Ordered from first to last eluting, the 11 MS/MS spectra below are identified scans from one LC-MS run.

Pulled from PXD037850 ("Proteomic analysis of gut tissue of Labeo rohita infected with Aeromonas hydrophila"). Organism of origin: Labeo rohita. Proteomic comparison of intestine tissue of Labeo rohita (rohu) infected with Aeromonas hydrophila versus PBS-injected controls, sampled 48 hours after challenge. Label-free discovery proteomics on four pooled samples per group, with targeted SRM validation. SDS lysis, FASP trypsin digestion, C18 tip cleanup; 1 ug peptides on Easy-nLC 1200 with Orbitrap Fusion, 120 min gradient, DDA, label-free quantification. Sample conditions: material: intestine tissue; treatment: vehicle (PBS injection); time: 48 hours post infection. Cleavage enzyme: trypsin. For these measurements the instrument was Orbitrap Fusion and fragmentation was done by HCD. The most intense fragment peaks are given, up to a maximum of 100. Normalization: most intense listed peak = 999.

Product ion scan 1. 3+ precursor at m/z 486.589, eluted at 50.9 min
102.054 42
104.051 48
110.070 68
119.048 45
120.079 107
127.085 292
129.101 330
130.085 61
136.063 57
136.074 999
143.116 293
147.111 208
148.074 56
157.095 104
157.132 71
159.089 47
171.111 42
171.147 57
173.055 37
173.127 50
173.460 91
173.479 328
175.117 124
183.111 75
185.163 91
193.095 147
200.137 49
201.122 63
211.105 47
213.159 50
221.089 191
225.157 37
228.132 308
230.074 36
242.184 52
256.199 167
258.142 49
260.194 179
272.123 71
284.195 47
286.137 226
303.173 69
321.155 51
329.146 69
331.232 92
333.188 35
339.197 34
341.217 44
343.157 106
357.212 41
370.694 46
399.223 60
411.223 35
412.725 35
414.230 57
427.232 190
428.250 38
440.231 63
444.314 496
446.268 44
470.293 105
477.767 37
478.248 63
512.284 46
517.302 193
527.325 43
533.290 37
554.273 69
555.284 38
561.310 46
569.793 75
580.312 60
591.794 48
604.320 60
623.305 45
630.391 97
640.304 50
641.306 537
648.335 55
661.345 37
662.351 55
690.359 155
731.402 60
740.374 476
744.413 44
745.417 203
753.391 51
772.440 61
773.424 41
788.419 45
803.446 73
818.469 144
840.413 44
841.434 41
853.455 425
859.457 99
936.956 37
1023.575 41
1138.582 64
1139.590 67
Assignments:
110.070  Imm-H
136.074  Imm-Y
175.117  y1
193.095  a2
221.089  b2
272.123  int. GVD
284.195  int. GIL
286.137  int. DGI
303.173  y3
321.155  y6++
370.694  y7++
414.230  int. LVSN
427.232  y8++
440.231  y4
512.284  y10++
554.273  y5
569.793  y11++
641.306  y6
740.374  y7
853.455  y8
1138.582  y11
1139.590  y11 iso1
Sequences that fit:
1. YGVDGILVSNHGAR (0.99)
Modifications: none | Bond coverage: 10 of 13 | Order taken from the database: Y1-G2, G5-I6, G12-A13

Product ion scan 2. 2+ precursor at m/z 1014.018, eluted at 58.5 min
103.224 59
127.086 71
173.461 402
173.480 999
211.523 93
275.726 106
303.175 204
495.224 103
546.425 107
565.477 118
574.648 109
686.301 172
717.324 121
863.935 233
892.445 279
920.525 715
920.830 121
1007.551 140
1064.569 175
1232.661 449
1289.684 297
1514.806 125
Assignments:
303.175  y3
863.935  y20++
892.445  y21++
920.525  y10
1007.551  y11
1064.569  y12
1232.661  y14
1289.684  y15
1514.806  y18
Sequences that fit:
1. GSVGPDGPAGPAGSPGPPGVIGAR (0.90)
Modifications: none | Bond coverage: 9 of 23 | Order taken from the database: G1-V3, P5-D6, G7-A9, P11-A12, P15-I21, G22-R24

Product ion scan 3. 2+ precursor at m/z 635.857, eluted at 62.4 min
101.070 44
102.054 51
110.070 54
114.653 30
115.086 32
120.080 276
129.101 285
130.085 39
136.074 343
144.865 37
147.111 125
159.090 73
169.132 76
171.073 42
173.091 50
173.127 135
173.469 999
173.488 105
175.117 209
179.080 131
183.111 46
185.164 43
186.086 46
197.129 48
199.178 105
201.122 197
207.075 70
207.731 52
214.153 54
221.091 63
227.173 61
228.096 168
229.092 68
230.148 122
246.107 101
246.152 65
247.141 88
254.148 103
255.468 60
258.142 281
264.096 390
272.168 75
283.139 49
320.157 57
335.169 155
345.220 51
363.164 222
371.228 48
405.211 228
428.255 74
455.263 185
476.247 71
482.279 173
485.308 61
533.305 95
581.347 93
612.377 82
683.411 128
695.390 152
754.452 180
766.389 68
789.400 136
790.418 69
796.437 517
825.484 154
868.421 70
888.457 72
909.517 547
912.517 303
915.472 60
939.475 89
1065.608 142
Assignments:
175.117  y1
228.096  b3-H2O
246.107  b3
272.168  y2
428.255  y4
612.377  y6
683.411  y7
754.452  y8
825.484  y9
912.517  y10
Sequences that fit:
1. SSALSAAALAGVPR (0.99)
Modifications: none | Bond coverage: 9 of 13 | Order taken from the database: S1-A3, L9-A10, G11-V12

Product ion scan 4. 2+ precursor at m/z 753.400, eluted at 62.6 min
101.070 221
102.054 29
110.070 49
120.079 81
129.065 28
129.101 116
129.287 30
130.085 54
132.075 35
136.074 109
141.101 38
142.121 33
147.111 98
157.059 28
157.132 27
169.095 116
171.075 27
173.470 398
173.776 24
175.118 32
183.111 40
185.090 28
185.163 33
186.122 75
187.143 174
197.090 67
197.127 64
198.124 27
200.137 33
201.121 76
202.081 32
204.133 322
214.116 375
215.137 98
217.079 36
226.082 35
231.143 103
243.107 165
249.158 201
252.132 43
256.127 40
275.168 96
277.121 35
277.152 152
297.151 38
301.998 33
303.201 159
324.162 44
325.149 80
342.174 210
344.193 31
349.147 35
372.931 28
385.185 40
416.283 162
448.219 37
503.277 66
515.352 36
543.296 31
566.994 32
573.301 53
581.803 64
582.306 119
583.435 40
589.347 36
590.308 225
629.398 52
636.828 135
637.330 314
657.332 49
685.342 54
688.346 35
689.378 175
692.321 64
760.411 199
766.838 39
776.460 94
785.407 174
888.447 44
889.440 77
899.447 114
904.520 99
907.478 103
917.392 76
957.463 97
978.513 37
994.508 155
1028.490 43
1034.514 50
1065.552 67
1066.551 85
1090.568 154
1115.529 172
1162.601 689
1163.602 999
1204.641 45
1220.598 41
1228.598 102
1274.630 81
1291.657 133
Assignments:
101.070  Imm-Q
102.054  Imm-E
120.079  Imm-F
129.101  y1-H2O
130.085  y1-NH3
147.111  y1
186.122  y2-H2O
187.143  a2
197.127  b2-H2O
204.133  y2
215.137  b2
303.201  y3
416.283  y4
515.352  y5
629.398  y6
637.330  y12-H2O++
688.346  y13-NH3++
776.460  y7
904.520  y8
1274.630  y12-NH3
1291.657  y12
Sequences that fit:
1. LTSNGEQFNVLVGK (0.99)
Modifications: none | Bond coverage: 9 of 13 | Order taken from the database: L1-T2, S3-E6

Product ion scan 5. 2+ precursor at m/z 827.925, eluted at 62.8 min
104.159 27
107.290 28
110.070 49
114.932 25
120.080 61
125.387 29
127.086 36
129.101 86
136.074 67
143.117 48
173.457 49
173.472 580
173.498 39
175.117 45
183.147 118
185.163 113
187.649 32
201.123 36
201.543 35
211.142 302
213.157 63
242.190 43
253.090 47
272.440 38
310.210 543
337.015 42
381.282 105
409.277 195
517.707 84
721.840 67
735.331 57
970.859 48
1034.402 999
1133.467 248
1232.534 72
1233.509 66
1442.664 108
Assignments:
175.117  y1
183.147  int. IP-CO
185.163  a2
211.142  int. IP
213.157  b2
310.210  b3
409.277  int. PLVV
517.707  y8++
721.840  y12++
1034.402  y8
1133.467  y9
1232.534  y10
1442.664  y12
Sequences that fit:
1. VIPLVVPQC(+57.02)GQC(+57.02)ER (0.90)
Modifications: carbamidomethylation on C9 and carbamidomethylation on C12 | Bond coverage: 6 of 13 | Order taken from the database: V1-I2, P7-E13

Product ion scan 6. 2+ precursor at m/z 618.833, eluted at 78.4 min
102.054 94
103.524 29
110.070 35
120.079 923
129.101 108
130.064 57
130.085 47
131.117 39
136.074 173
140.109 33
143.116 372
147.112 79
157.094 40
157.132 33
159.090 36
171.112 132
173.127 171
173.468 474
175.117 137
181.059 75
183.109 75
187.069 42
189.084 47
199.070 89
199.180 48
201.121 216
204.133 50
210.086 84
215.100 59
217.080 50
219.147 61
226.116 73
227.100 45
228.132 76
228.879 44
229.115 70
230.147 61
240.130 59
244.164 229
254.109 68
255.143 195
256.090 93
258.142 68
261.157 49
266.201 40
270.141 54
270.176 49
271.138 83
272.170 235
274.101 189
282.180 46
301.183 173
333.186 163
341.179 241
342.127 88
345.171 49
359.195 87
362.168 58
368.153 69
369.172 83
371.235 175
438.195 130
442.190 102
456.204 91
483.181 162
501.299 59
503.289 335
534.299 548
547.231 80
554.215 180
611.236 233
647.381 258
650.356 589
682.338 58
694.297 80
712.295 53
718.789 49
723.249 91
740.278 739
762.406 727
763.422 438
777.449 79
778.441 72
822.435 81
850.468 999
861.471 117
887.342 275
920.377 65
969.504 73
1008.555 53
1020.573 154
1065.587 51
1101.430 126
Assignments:
102.054  a1
120.079  Imm-F
175.117  y1
189.084  a2
199.070  b2-H2O
217.080  b2
228.132  int. GIG
240.130  int. SGI-H2O
256.090  b3-H2O
258.142  int. SGI
274.101  b3
333.186  y3
345.171  int. SGIS
369.172  b4-H2O
456.204  b5-H2O
503.289  y5
650.356  y6
850.468  y8
1020.573  y10
Sequences that fit:
1. ESGISIFGIGTR (0.99)
Modifications: none | Bond coverage: 7 of 11 | Order taken from the database: E1-S2, S5-I6, G8-I9, G10-T11

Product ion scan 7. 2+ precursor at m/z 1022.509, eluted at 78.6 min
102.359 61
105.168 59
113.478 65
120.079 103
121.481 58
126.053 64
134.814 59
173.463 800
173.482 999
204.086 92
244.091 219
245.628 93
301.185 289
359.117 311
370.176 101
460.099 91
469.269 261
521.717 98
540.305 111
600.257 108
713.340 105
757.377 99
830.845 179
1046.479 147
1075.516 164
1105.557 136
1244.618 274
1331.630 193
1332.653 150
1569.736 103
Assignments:
120.079  Imm-F
244.091  b2
301.185  y3
359.117  b3
469.269  y5
540.305  y6
600.257  b5
713.340  b6
1244.618  y12
Sequences that fit:
1. NEDIQLSPFM(+15.99)AEIAPAPGK (0.90)
Modifications: oxidation on M10 | Bond coverage: 8 of 18 | Order taken from the database: N1-E2, I4-Q5, P8-I13, P15-A16, P17-K19

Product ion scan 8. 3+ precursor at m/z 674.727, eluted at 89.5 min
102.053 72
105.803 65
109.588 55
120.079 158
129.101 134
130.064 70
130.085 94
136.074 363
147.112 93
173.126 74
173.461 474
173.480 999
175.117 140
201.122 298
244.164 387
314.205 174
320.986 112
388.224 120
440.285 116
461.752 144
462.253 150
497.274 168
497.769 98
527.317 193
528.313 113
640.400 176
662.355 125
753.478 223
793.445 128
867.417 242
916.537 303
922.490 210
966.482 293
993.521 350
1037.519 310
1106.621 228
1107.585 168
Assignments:
102.053  Imm-E
129.101  y1-H2O
130.085  y1-NH3
136.074  Imm-Y
147.112  y1
173.126  int. SL-CO
201.122  int. SL
244.164  y2
314.205  int. LIS
388.224  b7-H2O++
440.285  y4
461.752  b8++
462.253  b8++ iso1
497.274  b9++
527.317  y5
640.400  y6
662.355  b6-H2O
753.478  y7
793.445  b7
916.537  y8
922.490  b8
993.521  b9
1106.621  b10
Sequences that fit:
1. REPIPSLEAIYLISPVPK (0.99)
Modifications: none | Bond coverage: 10 of 17 | Order taken from the database: R1-L7, P15-V16

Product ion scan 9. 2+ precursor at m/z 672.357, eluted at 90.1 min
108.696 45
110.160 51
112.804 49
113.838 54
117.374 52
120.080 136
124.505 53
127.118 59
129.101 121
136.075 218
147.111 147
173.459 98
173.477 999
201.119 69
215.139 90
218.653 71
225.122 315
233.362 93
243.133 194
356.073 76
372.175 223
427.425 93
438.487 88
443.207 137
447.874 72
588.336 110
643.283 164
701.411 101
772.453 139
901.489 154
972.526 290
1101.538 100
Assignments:
129.101  y1-H2O
147.111  y1
201.119  y2-NH3
215.139  a2
225.122  b2-H2O
243.133  b2
372.175  b3
443.207  b4
588.336  y5
643.283  b6
701.411  y6
772.453  y7
901.489  y8
972.526  y9
Sequences that fit:
1. (+42.01)-SIEAEALLQEAK (0.99)
Modifications: acetylation on the N-terminus | Bond coverage: 7 of 11 | Order taken from the database: S1-I2, L8-A11

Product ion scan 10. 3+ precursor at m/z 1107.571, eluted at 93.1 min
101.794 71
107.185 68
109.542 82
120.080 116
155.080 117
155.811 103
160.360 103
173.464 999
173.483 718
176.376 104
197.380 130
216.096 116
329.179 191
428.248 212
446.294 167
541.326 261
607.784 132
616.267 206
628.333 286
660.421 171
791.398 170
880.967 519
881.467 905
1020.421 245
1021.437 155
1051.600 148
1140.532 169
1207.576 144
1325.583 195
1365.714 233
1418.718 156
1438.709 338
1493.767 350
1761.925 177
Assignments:
120.080  Imm-F
329.179  int. TNL
428.248  b4
446.294  y4
541.326  b5
660.421  y6
880.967  y17++
881.467  y17++ iso1
1051.600  y9
1365.714  y12
1418.718  y13-H2O
1438.709  y27-NH3++
1493.767  y14
Sequences that fit:
1. IVTNLPSSQTDFEQPGLGAGQEYEVTLSVIK (0.90)
Modifications: none | Bond coverage: 8 of 30 | Order taken from the database: I1-N4, P6-Q14, P15-L17, G18-A19, G20-E22, Y23-V25, T26-L27, S28-K31

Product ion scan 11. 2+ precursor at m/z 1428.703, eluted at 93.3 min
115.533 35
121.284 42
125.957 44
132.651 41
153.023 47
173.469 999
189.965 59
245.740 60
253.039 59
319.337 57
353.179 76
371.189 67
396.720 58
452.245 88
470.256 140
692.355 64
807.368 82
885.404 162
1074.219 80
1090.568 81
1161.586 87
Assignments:
353.179  b4-H2O
371.189  b4
452.245  b5-H2O
470.256  b5
692.355  y6
807.368  y7
885.404  b8
1090.568  y10
1161.586  y11
Sequences that fit:
1. TPATVWNDPTEETGPVAGILDTDSLEK (0.90)
Modifications: none | Bond coverage: 7 of 26 | Order taken from the database: T1-T4, W6-D8, P9-V16, G18-L20, T22-K27